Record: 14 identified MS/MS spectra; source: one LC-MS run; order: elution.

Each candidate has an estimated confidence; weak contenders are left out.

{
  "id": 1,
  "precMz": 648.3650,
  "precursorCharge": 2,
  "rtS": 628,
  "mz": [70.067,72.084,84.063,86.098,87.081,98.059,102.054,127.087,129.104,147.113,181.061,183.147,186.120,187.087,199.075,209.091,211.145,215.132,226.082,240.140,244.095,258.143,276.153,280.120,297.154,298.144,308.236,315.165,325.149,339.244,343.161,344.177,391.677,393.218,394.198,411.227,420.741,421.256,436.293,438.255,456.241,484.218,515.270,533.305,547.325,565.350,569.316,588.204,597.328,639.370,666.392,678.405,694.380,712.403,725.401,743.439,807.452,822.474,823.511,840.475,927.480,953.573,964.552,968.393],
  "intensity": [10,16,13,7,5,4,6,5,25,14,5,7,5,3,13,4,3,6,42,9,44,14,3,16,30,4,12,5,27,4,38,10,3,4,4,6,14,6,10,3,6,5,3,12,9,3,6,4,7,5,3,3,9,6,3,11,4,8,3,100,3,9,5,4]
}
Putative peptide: ENVLPPIKEEK (99%)
Fragment assignments:
| m/z | ion |
|---|---|
| 147.113 | y1 |
| 276.153 | y2 |
| 533.305 | y4 |
| 743.439 | y6 |
| 840.475 | y7 |
| 420.741 | y7(2+) |
| 953.573 | y8 |
| 244.095 | b2 |
| 343.161 | b3 |
| 456.241 | b4 |
| 129.104 | y1-H2O |
| 258.143 | y2-H2O |
| 515.270 | y4-H2O |
| 725.401 | y6-H2O |
| 822.474 | y7-H2O |
| 226.082 | b2-H2O |
| 325.149 | b3-H2O |
| 102.054 | a1 |
| 315.165 | a3 |
| 639.370 | p-H2O(2+) |
| 183.147 | int. LP-CO |
| 211.145 | int. LP |
| 339.244 | int. PIK |
| 436.293 | int. PPIK |
| 597.328 | int. PIKEE |
| 694.380 | int. PPIKEE |
| 70.067 | imm P |
| 72.084 | imm V |
| 86.098 | imm L/I |

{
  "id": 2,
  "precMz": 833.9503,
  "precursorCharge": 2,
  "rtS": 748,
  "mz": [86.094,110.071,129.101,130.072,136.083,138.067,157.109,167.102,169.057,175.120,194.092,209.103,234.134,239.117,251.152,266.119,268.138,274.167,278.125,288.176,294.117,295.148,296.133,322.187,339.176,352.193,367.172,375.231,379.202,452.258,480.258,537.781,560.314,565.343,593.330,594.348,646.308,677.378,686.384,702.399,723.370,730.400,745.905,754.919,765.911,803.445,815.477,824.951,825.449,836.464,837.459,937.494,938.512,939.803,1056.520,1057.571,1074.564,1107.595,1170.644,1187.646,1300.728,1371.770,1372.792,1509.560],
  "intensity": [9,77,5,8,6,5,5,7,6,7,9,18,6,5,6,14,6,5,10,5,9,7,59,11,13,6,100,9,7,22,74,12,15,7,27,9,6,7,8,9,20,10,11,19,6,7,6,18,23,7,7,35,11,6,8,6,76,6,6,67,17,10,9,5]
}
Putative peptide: TGHAILHTLYGQSLR (99%)
Fragment assignments:
| m/z | ion |
|---|---|
| 175.120 | y1 |
| 375.231 | y3 |
| 560.314 | y5 |
| 723.370 | y6 |
| 836.464 | y7 |
| 937.494 | y8 |
| 1074.564 | y9 |
| 537.781 | y9(2+) |
| 1187.646 | y10 |
| 1300.728 | y11 |
| 1371.770 | y12 |
| 686.384 | y12(2+) |
| 754.919 | y13(2+) |
| 296.133 | b3 |
| 367.172 | b4 |
| 480.258 | b5 |
| 593.330 | b6 |
| 730.400 | b7 |
| 1107.595 | b10 |
| 157.109 | y1-H2O |
| 1056.520 | y9-H2O |
| 1057.571 | y9-NH3 |
| 1170.644 | y10-NH3 |
| 677.378 | y12-H2O(2+) |
| 745.905 | y13-H2O(2+) |
| 278.125 | b3-H2O |
| 268.138 | a3 |
| 339.176 | a4 |
| 452.258 | a5 |
| 565.343 | a6 |
| 702.399 | a7 |
| 824.951 | p-H2O(2+) |
| 825.449 | p-NH3(2+) |
| 209.103 | int. HA |
| 239.117 | int. HT |
| 251.152 | int. LH |
| 266.119 | int. GHA |
| 322.187 | int. HAI |
| 352.193 | int. LHT |
| 379.202 | int. GHAI |
| 86.094 | imm L/I |
| 110.071 | imm H |
| 837.459 | y7 iso1 |
| 938.512 | y8 iso1 |
| 1372.792 | y12 iso1 |

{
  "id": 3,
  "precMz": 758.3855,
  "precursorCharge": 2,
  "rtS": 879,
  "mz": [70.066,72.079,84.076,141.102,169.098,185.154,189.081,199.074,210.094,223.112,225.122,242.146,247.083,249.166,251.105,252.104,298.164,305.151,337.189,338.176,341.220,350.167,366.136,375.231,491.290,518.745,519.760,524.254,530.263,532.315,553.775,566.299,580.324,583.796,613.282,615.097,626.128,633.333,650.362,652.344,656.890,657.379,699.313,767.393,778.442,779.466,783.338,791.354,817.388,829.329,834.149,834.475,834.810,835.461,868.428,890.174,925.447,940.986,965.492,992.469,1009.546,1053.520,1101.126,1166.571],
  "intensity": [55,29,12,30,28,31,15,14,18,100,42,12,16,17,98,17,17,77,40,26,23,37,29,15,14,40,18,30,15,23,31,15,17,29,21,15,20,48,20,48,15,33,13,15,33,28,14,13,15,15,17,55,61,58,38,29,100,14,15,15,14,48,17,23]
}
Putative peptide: SYVLQGTDKWYR (99%)
Fragment assignments:
| m/z | ion |
|---|---|
| 338.176 | y2 |
| 524.254 | y3 |
| 652.344 | y4 |
| 767.393 | y5 |
| 868.428 | y6 |
| 925.447 | y7 |
| 1053.520 | y8 |
| 1166.571 | y9 |
| 583.796 | y9(2+) |
| 633.333 | y10(2+) |
| 251.105 | b2 |
| 350.167 | b3 |
| 992.469 | b9 |
| 518.745 | y8-NH3(2+) |
| 223.112 | a2 |
| 341.220 | int. VLQ |
| 72.079 | imm V |
| 252.104 | b2 iso1 |

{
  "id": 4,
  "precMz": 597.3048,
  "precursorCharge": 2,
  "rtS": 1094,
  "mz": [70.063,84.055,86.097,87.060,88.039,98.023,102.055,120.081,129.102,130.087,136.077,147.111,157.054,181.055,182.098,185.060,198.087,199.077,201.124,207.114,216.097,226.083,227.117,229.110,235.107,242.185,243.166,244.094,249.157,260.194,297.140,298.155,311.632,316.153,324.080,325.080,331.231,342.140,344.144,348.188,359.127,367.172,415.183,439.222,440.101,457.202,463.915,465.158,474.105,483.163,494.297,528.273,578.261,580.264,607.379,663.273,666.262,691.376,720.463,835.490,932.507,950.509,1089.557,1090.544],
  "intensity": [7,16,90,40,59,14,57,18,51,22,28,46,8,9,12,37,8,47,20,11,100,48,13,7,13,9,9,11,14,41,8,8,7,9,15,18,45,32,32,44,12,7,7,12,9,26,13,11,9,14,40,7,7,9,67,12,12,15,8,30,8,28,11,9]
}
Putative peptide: NEDDILYALK (99%)
Fragment assignments:
| m/z | ion |
|---|---|
| 147.111 | y1 |
| 260.194 | y2 |
| 331.231 | y3 |
| 494.297 | y4 |
| 607.379 | y5 |
| 720.463 | y6 |
| 835.490 | y7 |
| 950.509 | y8 |
| 244.094 | b2 |
| 359.127 | b3 |
| 129.102 | y1-H2O |
| 130.087 | y1-NH3 |
| 242.185 | y2-H2O |
| 243.166 | y2-NH3 |
| 932.507 | y8-H2O |
| 226.083 | b2-H2O |
| 216.097 | a2 |
| 207.114 | int. YA-CO |
| 235.107 | int. YA |
| 344.144 | int. DDI |
| 348.188 | int. LYA |
| 86.097 | imm L/I |
| 88.039 | imm D |
| 102.055 | imm E |
| 136.077 | imm Y |

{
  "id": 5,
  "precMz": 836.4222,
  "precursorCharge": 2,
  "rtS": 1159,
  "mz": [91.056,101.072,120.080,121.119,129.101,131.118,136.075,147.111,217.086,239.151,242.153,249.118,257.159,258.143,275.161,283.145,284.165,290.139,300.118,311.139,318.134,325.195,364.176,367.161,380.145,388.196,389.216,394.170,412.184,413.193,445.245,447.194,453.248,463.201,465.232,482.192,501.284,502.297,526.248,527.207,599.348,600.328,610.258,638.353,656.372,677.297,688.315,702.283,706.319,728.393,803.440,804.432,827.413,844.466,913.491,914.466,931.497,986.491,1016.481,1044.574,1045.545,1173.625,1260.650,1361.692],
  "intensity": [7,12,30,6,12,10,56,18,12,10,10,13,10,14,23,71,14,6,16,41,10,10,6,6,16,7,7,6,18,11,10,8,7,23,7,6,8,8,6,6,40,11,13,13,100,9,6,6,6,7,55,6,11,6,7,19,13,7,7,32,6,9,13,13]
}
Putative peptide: YFTSELQFGPGGIQK (99%)
Fragment assignments:
| m/z | ion |
|---|---|
| 147.111 | y1 |
| 502.297 | y5 |
| 599.348 | y6 |
| 656.372 | y7 |
| 803.440 | y8 |
| 931.497 | y9 |
| 1044.574 | y10 |
| 1173.625 | y11 |
| 1260.650 | y12 |
| 1361.692 | y13 |
| 311.139 | b2 |
| 412.184 | b3 |
| 1016.481 | b8 |
| 129.101 | y1-H2O |
| 257.159 | y2-H2O |
| 258.143 | y2-NH3 |
| 914.466 | y9-NH3 |
| 394.170 | b3-H2O |
| 610.258 | b5-H2O |
| 283.145 | a2 |
| 827.413 | p-H2O(2+) |
| 242.153 | int. LQ |
| 249.118 | int. FT |
| 389.216 | int. LQF |
| 453.248 | int. PGGIQ |
| 101.072 | imm Q |
| 120.080 | imm F |
| 136.075 | imm Y |
| 804.432 | y8 iso1 |

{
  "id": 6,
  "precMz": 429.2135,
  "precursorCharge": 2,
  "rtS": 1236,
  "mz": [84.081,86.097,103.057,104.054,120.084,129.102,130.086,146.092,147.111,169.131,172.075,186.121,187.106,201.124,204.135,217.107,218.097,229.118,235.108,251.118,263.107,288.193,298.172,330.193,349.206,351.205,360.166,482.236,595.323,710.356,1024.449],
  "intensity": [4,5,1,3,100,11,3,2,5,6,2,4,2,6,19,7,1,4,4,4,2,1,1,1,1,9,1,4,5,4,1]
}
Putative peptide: FDLMFGK (99%)
Fragment assignments:
| m/z | ion |
|---|---|
| 147.111 | y1 |
| 204.135 | y2 |
| 351.205 | y3 |
| 482.236 | y4 |
| 595.323 | y5 |
| 298.172 | y5(2+) |
| 710.356 | y6 |
| 263.107 | b2 |
| 129.102 | y1-H2O |
| 130.086 | y1-NH3 |
| 186.121 | y2-H2O |
| 187.106 | y2-NH3 |
| 120.084 | a1 |
| 235.108 | a2 |
| 201.124 | int. DL-CO |
| 229.118 | int. DL |
| 360.166 | int. DLM |
| 84.081 | imm K-NH3 |
| 86.097 | imm L/I |
| 104.054 | imm M |

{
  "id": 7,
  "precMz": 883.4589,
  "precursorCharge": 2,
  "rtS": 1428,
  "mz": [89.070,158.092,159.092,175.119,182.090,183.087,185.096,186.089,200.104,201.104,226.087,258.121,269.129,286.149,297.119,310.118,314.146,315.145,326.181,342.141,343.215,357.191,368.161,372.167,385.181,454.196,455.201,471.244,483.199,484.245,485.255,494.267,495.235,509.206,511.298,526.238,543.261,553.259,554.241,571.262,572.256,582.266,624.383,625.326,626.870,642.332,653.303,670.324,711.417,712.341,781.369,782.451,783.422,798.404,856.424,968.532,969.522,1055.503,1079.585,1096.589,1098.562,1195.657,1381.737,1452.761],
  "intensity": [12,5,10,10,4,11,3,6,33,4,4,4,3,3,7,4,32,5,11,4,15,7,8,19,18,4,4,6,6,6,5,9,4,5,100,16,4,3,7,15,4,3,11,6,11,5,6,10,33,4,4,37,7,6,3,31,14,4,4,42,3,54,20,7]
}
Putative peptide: AQNAWVQWASIPAPAR (99%)
Fragment assignments:
| m/z | ion |
|---|---|
| 175.119 | y1 |
| 511.298 | y5 |
| 624.383 | y6 |
| 711.417 | y7 |
| 782.451 | y8 |
| 968.532 | y9 |
| 1096.589 | y10 |
| 1195.657 | y11 |
| 1381.737 | y12 |
| 1452.761 | y13 |
| 200.104 | b2 |
| 314.146 | b3 |
| 385.181 | b4 |
| 571.262 | b5 |
| 670.324 | b6 |
| 1055.503 | b9 |
| 158.092 | y1-NH3 |
| 326.181 | y3-NH3 |
| 494.267 | y5-NH3 |
| 182.090 | b2-H2O |
| 297.119 | b3-NH3 |
| 368.161 | b4-NH3 |
| 554.241 | b5-NH3 |
| 653.303 | b6-NH3 |
| 781.369 | b7-NH3 |
| 286.149 | a3 |
| 357.191 | a4 |
| 543.261 | a5 |
| 642.332 | a6 |
| 186.089 | int. NA |
| 258.121 | int. AW |
| 315.145 | int. QW |
| 372.167 | int. NAW |
| 485.255 | int. AWVQ |
| 159.092 | imm W |
| 201.104 | b2 iso1 |
| 572.256 | b5 iso1 |
| 969.522 | y9 iso1 |

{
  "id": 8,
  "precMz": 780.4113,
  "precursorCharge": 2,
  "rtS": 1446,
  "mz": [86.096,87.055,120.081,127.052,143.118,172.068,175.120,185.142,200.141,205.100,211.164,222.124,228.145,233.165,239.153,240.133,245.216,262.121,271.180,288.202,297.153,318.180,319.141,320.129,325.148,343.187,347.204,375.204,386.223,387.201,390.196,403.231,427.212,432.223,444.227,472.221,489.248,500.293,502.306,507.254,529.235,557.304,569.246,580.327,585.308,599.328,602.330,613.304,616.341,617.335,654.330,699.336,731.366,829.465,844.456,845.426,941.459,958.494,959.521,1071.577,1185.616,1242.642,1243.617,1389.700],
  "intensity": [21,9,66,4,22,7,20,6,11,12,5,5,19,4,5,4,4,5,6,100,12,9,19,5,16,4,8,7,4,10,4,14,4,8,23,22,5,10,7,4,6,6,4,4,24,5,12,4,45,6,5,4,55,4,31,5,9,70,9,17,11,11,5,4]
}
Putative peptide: GLFGNINLDNVDIR (99%)
Fragment assignments:
| m/z | ion |
|---|---|
| 175.120 | y1 |
| 288.202 | y2 |
| 403.231 | y3 |
| 502.306 | y4 |
| 616.341 | y5 |
| 731.366 | y6 |
| 844.456 | y7 |
| 958.494 | y8 |
| 1071.577 | y9 |
| 1185.616 | y10 |
| 1242.642 | y11 |
| 1389.700 | y12 |
| 318.180 | b3 |
| 375.204 | b4 |
| 489.248 | b5 |
| 602.330 | b6 |
| 829.465 | b8 |
| 271.180 | y2-NH3 |
| 941.459 | y8-NH3 |
| 613.304 | y11-NH3(2+) |
| 472.221 | b5-NH3 |
| 585.308 | b6-NH3 |
| 699.336 | b7-NH3 |
| 143.118 | a2 |
| 347.204 | a4 |
| 172.068 | int. GN |
| 205.100 | int. FG |
| 319.141 | int. FGN |
| 432.223 | int. LFGN |
| 86.096 | imm L/I |
| 87.055 | imm N |
| 120.081 | imm F |
| 617.335 | y5 iso1 |

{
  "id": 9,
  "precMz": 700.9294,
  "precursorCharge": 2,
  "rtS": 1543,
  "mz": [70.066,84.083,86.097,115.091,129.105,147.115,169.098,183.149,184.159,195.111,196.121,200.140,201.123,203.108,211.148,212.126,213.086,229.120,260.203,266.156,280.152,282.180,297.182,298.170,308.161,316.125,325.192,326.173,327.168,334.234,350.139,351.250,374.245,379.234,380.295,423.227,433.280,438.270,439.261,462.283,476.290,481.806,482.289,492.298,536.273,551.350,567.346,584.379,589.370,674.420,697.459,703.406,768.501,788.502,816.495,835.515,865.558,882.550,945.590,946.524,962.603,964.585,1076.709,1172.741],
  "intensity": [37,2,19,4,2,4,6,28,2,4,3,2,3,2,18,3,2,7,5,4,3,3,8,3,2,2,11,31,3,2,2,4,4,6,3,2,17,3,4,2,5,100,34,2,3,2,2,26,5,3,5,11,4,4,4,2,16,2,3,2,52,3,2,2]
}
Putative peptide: IDPLPPALPINIK (99%)
Fragment assignments:
| m/z | ion |
|---|---|
| 147.115 | y1 |
| 260.203 | y2 |
| 374.245 | y3 |
| 584.379 | y5 |
| 697.459 | y6 |
| 768.501 | y7 |
| 865.558 | y8 |
| 433.280 | y8(2+) |
| 962.603 | y9 |
| 481.806 | y9(2+) |
| 1172.741 | y11 |
| 229.120 | b2 |
| 326.173 | b3 |
| 439.261 | b4 |
| 129.105 | y1-H2O |
| 567.346 | y5-NH3 |
| 945.590 | y9-NH3 |
| 308.161 | b3-H2O |
| 201.123 | a2 |
| 298.170 | a3 |
| 169.098 | int. PA |
| 183.149 | int. PL-CO |
| 195.111 | int. PP |
| 211.148 | int. PL |
| 213.086 | int. DP |
| 266.156 | int. PPA |
| 282.180 | int. PAL |
| 325.192 | int. PIN |
| 379.234 | int. LPPA |
| 423.227 | int. DPLP |
| 438.270 | int. LPIN |
| 476.290 | int. PLPPA |
| 589.370 | int. PLPPAL |
| 70.066 | imm P |
| 84.083 | imm K-NH3 |
| 86.097 | imm L/I |

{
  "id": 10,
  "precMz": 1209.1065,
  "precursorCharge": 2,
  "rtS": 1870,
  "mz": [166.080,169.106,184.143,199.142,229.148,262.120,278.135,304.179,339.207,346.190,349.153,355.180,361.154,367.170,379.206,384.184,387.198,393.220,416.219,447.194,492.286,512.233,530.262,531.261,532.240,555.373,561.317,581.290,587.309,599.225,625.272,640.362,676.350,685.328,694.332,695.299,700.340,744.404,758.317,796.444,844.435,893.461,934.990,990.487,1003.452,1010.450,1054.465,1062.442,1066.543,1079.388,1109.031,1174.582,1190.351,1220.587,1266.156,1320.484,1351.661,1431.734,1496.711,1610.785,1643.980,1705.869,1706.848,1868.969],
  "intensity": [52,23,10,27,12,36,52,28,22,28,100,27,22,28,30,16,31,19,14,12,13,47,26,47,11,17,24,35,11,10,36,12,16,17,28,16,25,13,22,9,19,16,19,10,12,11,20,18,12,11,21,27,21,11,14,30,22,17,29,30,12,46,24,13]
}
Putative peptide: SLSGGFYPISGILANDSVM[Oxidation]LTMK (90%)
Fragment assignments:
| m/z | ion |
|---|---|
| 379.206 | y3 |
| 492.286 | y4 |
| 1054.465 | y9 |
| 1351.661 | y12 |
| 676.350 | y12(2+) |
| 1705.869 | y16 |
| 1868.969 | y17 |
| 934.990 | y17(2+) |
| 1109.031 | y21(2+) |
| 1066.543 | b11 |
| 990.487 | y9-CH4SO |
| 1220.587 | y11-H2O |
| 1431.734 | y14-CH4SO |
| 844.435 | y16-H2O(2+) |
| 384.184 | b5-H2O |
| 531.261 | b6-H2O |
| 694.332 | b7-H2O |
| 262.120 | int. GGF |
| 349.153 | int. SGGF |
| 1706.848 | y16 iso1 |

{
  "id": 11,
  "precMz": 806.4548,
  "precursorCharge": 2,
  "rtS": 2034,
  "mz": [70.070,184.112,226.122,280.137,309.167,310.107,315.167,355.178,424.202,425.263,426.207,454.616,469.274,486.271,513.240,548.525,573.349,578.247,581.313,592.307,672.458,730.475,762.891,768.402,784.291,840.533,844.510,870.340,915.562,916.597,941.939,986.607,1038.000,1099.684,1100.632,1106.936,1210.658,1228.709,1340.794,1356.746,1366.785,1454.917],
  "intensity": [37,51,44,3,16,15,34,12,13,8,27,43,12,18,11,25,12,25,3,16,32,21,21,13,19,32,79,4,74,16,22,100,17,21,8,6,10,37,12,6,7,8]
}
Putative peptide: ASPQEIAAATVTALLR (90%)
Fragment assignments:
| m/z | ion |
|---|---|
| 672.458 | y6 |
| 844.510 | y8 |
| 915.562 | y9 |
| 986.607 | y10 |
| 1099.684 | y11 |
| 1228.709 | y12 |
| 1356.746 | y13 |
| 513.240 | b5 |
| 768.402 | b8 |
| 315.167 | int. AAAT |

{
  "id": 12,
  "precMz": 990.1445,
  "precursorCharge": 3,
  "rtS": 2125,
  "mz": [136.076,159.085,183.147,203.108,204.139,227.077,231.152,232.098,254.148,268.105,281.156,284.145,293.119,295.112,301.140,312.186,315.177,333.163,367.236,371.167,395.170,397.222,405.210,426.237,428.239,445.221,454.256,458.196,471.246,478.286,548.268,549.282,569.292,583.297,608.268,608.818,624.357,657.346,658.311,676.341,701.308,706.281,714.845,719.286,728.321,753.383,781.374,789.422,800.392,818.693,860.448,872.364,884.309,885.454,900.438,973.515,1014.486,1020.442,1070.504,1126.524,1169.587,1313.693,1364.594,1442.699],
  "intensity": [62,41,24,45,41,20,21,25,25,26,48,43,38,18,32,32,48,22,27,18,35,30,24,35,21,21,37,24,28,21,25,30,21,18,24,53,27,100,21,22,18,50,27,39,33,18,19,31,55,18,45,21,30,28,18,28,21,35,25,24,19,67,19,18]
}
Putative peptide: TELPPNFTNFAMYEPWGLAQLTNEGK (90%)
Fragment assignments:
| m/z | ion |
|---|---|
| 204.139 | y2 |
| 548.268 | y5 |
| 789.422 | y7 |
| 860.448 | y8 |
| 973.515 | y9 |
| 608.818 | y11(2+) |
| 1313.693 | y12 |
| 657.346 | y12(2+) |
| 1442.699 | y13 |
| 900.438 | b8 |
| 1014.486 | b9 |
| 315.177 | y3-H2O |
| 781.374 | b7-H2O |
| 203.108 | a2 |
| 136.076 | imm Y |

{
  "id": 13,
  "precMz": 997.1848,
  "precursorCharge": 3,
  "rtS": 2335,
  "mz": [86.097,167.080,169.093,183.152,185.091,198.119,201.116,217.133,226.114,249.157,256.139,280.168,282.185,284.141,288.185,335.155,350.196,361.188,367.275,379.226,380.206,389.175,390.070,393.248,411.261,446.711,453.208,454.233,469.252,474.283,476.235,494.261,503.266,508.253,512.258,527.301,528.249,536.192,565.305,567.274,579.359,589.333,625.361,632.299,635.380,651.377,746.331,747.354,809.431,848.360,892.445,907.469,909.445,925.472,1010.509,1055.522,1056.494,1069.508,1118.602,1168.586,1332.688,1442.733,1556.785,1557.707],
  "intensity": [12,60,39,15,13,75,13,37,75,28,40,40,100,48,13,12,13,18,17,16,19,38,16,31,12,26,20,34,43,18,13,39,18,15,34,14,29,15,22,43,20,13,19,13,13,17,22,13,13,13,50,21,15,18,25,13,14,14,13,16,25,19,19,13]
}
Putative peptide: VDIPSLPWPIAPFPQYLYPLDQYEK (90%)
Fragment assignments:
| m/z | ion |
|---|---|
| 567.274 | y4 |
| 284.141 | y4(2+) |
| 892.445 | y7 |
| 446.711 | y7(2+) |
| 1055.522 | y8 |
| 528.249 | y8(2+) |
| 1168.586 | y9 |
| 1556.785 | y12 |
| 512.258 | b5 |
| 625.361 | b6 |
| 1118.602 | b10 |
| 1442.733 | y11-NH3 |
| 494.261 | b5-H2O |
| 282.185 | int. PIA |
| 389.175 | int. PQY |
| 411.261 | int. IPSL |
| 454.233 | int. PLDQ |
| 536.192 | int. DQYE |
| 565.305 | int. PWPIA |
| 746.331 | int. PLDQYE |
| 86.097 | imm L/I |

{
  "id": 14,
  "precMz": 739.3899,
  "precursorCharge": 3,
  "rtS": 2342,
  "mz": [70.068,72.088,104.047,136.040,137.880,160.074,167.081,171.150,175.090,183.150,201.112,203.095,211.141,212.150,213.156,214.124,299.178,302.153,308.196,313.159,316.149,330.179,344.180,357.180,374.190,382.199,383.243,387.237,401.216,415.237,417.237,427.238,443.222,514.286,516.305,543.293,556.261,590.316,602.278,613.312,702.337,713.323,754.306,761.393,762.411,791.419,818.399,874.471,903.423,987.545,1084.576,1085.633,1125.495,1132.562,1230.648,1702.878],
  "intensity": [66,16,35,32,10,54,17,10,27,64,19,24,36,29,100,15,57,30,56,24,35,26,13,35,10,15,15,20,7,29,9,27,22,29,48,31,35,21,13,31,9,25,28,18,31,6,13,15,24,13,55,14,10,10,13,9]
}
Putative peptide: VLMAVPSMTMAPIIMNVIER (90%)
Fragment assignments:
| m/z | ion |
|---|---|
| 417.237 | y3 |
| 516.305 | y4 |
| 761.393 | y6 |
| 874.471 | y7 |
| 987.545 | y8 |
| 1084.576 | y9 |
| 1702.878 | y15 |
| 213.156 | b2 |
| 415.237 | b4 |
| 514.286 | b5 |
| 1132.562 | b11 |
| 613.312 | y5-NH3 |
| 387.237 | a4 |
| 302.153 | int. MAV |

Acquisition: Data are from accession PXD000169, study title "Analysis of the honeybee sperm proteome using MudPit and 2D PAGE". The sample derives from Apis mellifera. Recorded for this sample: material: sperm; time: adult male, 2-3 weeks after emergence; method: MudPIT, strong cation exchange then C18, Agilent QTOF. The protease used was trypsin.